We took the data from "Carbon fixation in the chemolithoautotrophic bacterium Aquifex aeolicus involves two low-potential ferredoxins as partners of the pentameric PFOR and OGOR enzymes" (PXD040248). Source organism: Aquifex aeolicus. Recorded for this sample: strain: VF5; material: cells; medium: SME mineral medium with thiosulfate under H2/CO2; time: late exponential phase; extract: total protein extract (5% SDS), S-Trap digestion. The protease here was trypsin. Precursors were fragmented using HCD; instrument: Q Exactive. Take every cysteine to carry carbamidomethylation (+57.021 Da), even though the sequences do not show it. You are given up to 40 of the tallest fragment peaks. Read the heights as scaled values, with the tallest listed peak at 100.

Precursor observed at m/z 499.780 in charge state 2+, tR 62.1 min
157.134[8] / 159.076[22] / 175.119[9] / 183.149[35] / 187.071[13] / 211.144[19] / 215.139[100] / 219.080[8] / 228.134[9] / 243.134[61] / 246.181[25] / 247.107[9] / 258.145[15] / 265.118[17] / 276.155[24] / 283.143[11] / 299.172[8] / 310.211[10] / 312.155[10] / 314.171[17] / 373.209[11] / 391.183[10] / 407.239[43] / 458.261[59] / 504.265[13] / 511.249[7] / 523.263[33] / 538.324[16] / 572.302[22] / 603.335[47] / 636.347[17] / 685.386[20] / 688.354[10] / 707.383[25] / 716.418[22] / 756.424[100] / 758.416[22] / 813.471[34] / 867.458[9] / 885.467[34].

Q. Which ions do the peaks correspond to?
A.
215.139  a2
228.134  internal-LN
243.134  b2
246.181  y2
299.172  internal-ALN
312.155  internal-PDV
314.171  b3
458.261  y4
572.302  y5
685.386  y6
756.424  y7
867.458  y8-H2O
885.467  y8

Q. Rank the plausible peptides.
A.
- LEALNPDVK [99%]

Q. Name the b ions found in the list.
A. b2 and b3.

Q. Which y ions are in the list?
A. y2, y4, y5, y6, y7 and y8.

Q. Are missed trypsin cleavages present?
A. No, none.

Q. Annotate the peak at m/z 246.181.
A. What appears at m/z 246.181 is y2, namely the last 2 residues (VK), charge 1+.